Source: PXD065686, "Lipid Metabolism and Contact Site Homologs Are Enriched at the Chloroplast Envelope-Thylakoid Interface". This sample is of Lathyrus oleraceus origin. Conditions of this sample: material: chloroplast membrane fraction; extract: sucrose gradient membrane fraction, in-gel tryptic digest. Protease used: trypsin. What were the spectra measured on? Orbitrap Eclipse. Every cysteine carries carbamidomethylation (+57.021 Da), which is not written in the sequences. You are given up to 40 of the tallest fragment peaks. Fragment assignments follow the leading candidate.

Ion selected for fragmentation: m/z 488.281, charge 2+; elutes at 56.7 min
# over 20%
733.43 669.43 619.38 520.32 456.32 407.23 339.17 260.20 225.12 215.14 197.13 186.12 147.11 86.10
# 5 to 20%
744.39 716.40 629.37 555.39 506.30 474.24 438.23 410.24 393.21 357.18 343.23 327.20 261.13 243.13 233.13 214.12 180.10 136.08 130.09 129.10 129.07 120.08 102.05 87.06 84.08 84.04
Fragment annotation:
84.04,Imm-E-H2O
84.08,Imm-K-NH3
86.10,Imm-L/I
87.06,Imm-N
102.05,a1
129.10,y1-H2O
130.09,y1-NH3
147.11,y1
186.12,int(NV-CO)
214.12,int(NV)
215.14,a2
225.12,b2-H2O
233.13,int(IM(+15.99)-CO)
243.13,b2
260.20,y2
261.13,int(IM(+15.99))
327.20,int(LNV)
339.17,b3-H2O
343.23,y3-CH4SO
357.18,b3
407.23,y3
438.23,b4-H2O
456.32,y4-CH4SO
474.24,int(NVIM(+15.99))
520.32,y4
555.39,y5-CH4SO
619.38,y5
669.43,y6-CH4SO
716.40,y6-NH3
733.43,y6
Matches:
1. ELNVIM(+15.99)IK (0.99)
Molecular formula: C43H78N10O13S
Theoretical neutral mass: 974.5471 Da
Explained intensity: 83%
Backbone bonds with an ion: 6 of 7
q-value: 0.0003
Protein: Large ribosomal subunit protein uL3c (KIW84_050024, A0A9D4WIS6)
Protein positions: 244-251
Protein's organism: Pisum sativum
Neutral mass: 974.547 Da
Residues whose order the peaks leave open: E1-L2